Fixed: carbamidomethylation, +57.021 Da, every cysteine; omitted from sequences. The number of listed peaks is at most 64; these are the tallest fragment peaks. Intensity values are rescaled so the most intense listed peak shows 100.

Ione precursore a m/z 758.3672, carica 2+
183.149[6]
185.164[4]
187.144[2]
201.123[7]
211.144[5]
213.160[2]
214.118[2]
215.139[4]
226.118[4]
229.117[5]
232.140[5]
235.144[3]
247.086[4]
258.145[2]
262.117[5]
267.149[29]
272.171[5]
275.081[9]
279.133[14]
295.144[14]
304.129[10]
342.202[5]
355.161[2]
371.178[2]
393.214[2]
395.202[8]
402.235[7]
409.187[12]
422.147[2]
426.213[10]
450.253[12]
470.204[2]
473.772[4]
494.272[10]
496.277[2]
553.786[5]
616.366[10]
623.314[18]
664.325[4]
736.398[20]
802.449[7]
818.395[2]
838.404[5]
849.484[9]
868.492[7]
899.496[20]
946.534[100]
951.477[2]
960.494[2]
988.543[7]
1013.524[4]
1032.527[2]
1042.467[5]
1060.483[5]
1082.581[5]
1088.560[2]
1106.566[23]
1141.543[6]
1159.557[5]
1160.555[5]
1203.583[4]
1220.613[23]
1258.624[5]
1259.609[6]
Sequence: FFNCPIIEVYGR selected as M+1
Chance of being right: 0.90
Modifications: only the fixed ones
Theoretical neutral mass: 1513.7388 Da
Explained intensity: 62%
Cleavages seen: 9 of 11
Organism: Homo sapiens
Precursor neutral mass: 1514.720 Da (M+1 peak)
Stretches of unproven order: G11-R12
Peak labels:
183.149[6] = int. PI-CO
185.164[4] = none
187.144[2] = none
201.123[7] = int. EV-CO
211.144[5] = int. PI
213.160[2] = none
214.118[2] = none
215.139[4] = none
226.118[4] = none
229.117[5] = int. EV
232.140[5] = y2
235.144[3] = none
247.086[4] = int. NC-CO
258.145[2] = none
262.117[5] = int. FN
267.149[29] = a2
272.171[5] = none
275.081[9] = int. NC
279.133[14] = none
295.144[14] = b2
304.129[10] = none
342.202[5] = int. IEV
355.161[2] = none
371.178[2] = none
393.214[2] = none
395.202[8] = y3
402.235[7] = none
409.187[12] = b3
422.147[2] = int. FNC
426.213[10] = none
450.253[12] = none
470.204[2] = none
473.772[4] = y8++
494.272[10] = y4
496.277[2] = none
553.786[5] = y9++
616.366[10] = none
623.314[18] = y5
664.325[4] = none
736.398[20] = y6
802.449[7] = none
818.395[2] = none
838.404[5] = none
849.484[9] = y7
868.492[7] = none
899.496[20] = none
946.534[100] = y8
951.477[2] = none
960.494[2] = none
988.543[7] = none
1013.524[4] = none
1032.527[2] = none
1042.467[5] = none
1060.483[5] = none
1082.581[5] = none
1088.560[2] = y9-H2O
1106.566[23] = y9
1141.543[6] = none
1159.557[5] = none
1160.555[5] = none
1203.583[4] = y10-NH3
1220.613[23] = y10
1258.624[5] = none
1259.609[6] = none

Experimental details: In terms of species, the sample is from Homo sapiens. Fragmentation type: HCD.